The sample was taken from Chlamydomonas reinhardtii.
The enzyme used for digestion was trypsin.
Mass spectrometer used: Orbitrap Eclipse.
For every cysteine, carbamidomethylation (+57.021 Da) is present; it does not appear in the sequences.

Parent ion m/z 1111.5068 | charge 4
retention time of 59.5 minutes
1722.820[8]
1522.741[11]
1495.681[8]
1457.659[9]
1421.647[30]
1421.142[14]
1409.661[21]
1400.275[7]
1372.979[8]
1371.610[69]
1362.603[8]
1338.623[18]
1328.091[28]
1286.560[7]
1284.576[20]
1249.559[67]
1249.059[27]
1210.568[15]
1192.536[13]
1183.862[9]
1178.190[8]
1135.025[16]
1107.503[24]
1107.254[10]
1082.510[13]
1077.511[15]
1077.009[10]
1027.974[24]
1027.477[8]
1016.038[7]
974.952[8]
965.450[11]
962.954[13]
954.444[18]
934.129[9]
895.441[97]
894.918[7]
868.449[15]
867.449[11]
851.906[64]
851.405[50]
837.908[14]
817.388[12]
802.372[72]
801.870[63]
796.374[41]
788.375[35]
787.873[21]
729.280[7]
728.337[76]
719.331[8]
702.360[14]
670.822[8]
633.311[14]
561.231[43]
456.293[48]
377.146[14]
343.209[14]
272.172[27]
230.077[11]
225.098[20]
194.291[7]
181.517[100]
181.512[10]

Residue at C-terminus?
R, that is, arginine.

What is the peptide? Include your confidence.
1. SHTGLHYVPSFNDFVSSANDDVEAMEALAQQQHDMDLAPR - high, 99%

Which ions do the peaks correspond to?
272.172 y2, 343.209 y3, 456.293 y4, 702.360 y6, 817.388 y7, 954.444 y8, 1082.510 y9, 1210.568 y10, 1338.623 y11, 1409.661 y12, 1522.741 y13, 1722.820 y15, 962.954 y17^2, 1027.477 y18^2, 1077.009 y19^2, 1249.059 y22^2, 1284.576 y23^2, 1328.091 y24^2, 1371.610 y25^2, 1421.142 y26^2, 225.098 b2, 633.311 b6, 796.374 b7, 895.441 b8, 670.822 b12^2, 728.337 b13^2, 801.870 b14^2, 851.405 b15^2, 894.918 b16^2, 1362.603 y25-H2O^2, 719.331 b13-H2O^2, 965.450 b18-NH3^2, 867.449 a8, 1107.254 prec-NH3^4, 230.077 int ND, 377.146 int FND, 561.231 int PSFND, 802.372 b14^2 13C, 851.906 b15^2 13C, 1077.511 y19^2 13C, 1107.503 prec-NH3^4 13C, 1249.559 y22^2 13C, 1421.647 y26^2 13C

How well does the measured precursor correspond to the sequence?
Using the theoretical m/z of 1111.5065, one obtains an error of +0.3 ppm.